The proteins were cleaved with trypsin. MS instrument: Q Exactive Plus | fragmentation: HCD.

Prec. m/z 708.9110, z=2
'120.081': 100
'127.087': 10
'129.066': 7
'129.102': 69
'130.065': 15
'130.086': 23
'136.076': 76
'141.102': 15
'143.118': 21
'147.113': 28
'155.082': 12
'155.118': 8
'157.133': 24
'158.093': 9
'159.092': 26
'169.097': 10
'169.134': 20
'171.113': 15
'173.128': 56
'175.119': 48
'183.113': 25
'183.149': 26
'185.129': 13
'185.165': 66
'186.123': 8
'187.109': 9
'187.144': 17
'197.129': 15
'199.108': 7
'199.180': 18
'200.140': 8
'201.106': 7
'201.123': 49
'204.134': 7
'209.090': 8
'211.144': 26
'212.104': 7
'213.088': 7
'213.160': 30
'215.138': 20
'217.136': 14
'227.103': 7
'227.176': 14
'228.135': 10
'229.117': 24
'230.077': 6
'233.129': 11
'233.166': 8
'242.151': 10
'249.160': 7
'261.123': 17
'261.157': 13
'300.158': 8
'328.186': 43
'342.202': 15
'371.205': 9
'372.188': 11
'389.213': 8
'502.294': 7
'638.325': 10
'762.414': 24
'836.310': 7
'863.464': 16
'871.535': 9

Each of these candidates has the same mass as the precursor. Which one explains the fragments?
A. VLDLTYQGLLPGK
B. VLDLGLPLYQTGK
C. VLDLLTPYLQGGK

Pick C, VLDLLTPYLQGGK. Number of matched b and y ions: 4 for A, 4 for B and 9 for C.

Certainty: confident, 99%
Marked peaks: 129.102 y1-H2O; 130.086 y1-NH3; 136.076 Y immonium; 147.113 y1; 185.165 a2; 186.123 y2-H2O; 187.109 y2-NH3; 204.134 y2; 213.160 b2; 261.157 y3; 328.186 b3; 342.202 internal LDL; 371.205 y4-H2O; 372.188 y4-NH3; 389.213 y4; 502.294 y5; 762.414 y7; 863.464 y8